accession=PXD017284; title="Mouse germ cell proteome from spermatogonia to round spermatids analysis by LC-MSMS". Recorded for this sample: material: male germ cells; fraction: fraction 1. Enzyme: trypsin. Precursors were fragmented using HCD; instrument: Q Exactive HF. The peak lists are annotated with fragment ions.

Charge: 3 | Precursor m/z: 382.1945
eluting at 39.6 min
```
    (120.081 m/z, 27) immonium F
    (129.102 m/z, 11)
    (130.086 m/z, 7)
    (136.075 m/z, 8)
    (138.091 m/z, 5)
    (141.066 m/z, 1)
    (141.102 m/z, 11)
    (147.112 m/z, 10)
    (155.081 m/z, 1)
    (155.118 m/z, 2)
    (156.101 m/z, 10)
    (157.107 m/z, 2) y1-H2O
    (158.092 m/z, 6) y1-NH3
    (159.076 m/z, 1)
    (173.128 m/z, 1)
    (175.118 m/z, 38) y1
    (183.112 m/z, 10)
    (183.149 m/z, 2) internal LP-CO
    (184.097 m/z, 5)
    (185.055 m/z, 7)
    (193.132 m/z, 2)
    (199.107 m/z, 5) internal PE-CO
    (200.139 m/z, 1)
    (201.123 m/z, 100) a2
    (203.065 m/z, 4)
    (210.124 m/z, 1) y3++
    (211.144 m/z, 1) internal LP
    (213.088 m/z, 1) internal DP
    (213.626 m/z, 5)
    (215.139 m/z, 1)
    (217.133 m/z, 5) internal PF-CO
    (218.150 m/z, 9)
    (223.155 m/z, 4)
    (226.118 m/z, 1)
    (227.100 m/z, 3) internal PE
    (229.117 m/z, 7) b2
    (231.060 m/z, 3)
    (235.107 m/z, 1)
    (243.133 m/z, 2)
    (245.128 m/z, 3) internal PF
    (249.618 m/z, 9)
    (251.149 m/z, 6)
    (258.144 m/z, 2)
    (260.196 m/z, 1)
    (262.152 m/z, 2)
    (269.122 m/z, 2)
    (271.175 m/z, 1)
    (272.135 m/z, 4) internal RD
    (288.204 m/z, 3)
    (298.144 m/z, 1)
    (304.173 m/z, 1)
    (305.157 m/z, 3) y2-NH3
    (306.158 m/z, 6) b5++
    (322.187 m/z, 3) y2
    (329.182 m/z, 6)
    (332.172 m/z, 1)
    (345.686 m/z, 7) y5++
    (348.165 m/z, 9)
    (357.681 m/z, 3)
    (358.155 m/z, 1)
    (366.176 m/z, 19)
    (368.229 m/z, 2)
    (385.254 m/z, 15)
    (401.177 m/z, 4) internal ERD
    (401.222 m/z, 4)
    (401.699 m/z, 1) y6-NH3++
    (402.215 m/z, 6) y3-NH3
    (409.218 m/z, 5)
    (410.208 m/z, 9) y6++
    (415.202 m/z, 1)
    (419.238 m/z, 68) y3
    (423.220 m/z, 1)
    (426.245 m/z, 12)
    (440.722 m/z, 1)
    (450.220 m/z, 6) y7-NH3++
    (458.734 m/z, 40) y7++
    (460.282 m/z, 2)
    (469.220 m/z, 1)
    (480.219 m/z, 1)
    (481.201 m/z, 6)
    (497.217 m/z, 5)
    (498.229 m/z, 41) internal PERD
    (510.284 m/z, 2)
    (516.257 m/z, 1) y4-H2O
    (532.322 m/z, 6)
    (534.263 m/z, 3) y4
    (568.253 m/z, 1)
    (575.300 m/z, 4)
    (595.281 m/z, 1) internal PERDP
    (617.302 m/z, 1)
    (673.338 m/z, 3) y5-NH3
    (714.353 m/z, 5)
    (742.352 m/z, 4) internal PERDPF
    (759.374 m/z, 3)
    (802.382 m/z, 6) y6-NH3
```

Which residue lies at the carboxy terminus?
That is arginine (R).

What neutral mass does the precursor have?
M = (m/z − 1.00728) × 3 = 1143.562 Da.

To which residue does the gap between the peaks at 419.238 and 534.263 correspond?
A difference of 115.025 is observed; it matches aspartate (D), residue mass 115.027.

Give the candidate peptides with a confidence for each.
DLPERDPFR - confident
Probable co-eluting peptide: HLDMADLEAK/3 at m/z 381.52, with y1 147.11, y2 218.15, b2 251.15, b3 366.18, b4 497.22, b5 568.25, y5 575.30